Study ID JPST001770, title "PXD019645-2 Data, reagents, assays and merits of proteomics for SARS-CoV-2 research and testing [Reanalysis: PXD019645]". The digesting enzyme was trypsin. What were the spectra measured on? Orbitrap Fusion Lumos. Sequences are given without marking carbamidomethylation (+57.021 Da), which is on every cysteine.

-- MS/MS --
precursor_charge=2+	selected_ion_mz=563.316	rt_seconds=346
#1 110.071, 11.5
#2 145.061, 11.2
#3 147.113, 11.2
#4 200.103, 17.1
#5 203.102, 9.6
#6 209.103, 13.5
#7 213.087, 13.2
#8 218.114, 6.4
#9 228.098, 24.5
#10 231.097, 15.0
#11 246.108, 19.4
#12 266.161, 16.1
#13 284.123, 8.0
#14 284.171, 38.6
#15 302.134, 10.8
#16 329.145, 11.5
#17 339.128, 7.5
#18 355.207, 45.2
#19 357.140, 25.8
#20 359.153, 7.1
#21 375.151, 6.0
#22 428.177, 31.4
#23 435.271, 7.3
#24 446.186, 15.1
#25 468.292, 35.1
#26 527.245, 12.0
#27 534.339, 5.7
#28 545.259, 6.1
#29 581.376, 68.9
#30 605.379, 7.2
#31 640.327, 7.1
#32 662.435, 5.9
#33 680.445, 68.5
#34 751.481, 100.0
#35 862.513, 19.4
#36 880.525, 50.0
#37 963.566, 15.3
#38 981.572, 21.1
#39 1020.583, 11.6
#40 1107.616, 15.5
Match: SGTEAVLIAHK
Confidence in the match: 99%
Intensity explained: 92%; Cleavages seen: 9 of 10; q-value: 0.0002
Matched peaks: immonium H at 110.071, b2 at 145.061, y1 at 147.113, int TE-CO at 203.102, int AH at 209.103, int TE-H2O at 213.087, a3 at 218.114, b3-H2O at 228.098, int TE at 231.097, b3 at 246.108, y2-H2O at 266.161, int TEA-H2O at 284.123, y2 at 284.171, int TEA at 302.134, y3 at 355.207, b4-H2O at 357.140, int GTEA at 359.153, b4 at 375.151, b5-H2O at 428.177, int LIAH at 435.271, b5 at 446.186, y4 at 468.292, b6-H2O at 527.245, b6 at 545.259, y5 at 581.376, b7-H2O at 640.327, y6 at 680.445, y7 at 751.481, y8-H2O at 862.513, y8 at 880.525, y9-H2O at 963.566, y9 at 981.572, y10-H2O at 1020.583